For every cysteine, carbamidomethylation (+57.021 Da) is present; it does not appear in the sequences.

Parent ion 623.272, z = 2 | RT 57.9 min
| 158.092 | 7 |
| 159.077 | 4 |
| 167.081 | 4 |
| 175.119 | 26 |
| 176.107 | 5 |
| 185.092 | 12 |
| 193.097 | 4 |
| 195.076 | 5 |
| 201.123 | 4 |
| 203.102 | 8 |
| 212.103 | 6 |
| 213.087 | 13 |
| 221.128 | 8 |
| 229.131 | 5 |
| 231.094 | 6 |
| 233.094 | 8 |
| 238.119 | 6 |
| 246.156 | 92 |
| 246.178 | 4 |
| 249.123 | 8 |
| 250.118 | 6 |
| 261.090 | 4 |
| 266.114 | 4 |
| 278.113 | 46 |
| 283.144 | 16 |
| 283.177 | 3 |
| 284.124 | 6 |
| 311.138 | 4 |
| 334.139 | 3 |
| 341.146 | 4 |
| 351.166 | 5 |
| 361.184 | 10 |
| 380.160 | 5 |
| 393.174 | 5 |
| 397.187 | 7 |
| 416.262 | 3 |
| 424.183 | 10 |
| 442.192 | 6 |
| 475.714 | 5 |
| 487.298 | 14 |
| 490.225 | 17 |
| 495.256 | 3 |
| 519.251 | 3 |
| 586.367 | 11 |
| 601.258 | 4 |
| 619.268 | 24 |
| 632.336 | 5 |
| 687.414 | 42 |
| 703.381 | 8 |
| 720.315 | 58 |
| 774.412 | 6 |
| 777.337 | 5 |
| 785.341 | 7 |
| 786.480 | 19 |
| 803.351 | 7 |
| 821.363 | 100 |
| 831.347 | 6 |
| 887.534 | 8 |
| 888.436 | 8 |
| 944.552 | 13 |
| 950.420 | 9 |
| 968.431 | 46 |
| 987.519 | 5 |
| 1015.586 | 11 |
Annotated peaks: y1-NH3 158.092, y1 175.119, int TT-H2O 185.092, int TT 203.102, int FT-CO 221.128, y2-NH3 229.131, y2 246.156, int FT 249.123, a3 250.118, b3 278.113, int YF-CO 283.144, int YF 311.138, y3 361.184, y8-H2O^2 475.714, y4 490.225, y5-H2O 601.258, y5 619.268, y6 720.315, y7-H2O 803.351, y7 821.363, y8-H2O 950.420, y8 968.431
Peptide call: GGYFTTEEDAR (confidence 0.99)
Calculated mass: 1244.5309 Da
Matched intensity: 63%
Bond coverage: 8 of 10
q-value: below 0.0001
Measured neutral mass: 1244.529 Da
Order not fixed by the main ion series: G1-Y3
Probably co-isolated: ETAGTVTVAQIR [z=2] - y3 416.262, y4 487.298, y5 586.367, y6 687.414, y7 786.480, y8 887.534, y9 944.552, y10 1015.586

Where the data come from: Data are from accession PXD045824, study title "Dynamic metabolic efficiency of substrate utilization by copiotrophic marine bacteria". Organisms in this study: Alteromonas macleodii and Ruegeria pomeroyi DSS-3. Sample details: strain: DSS-3; material: cells; medium: glucose + acetate. Proteins were digested with trypsin. Source instrument: Orbitrap Fusion.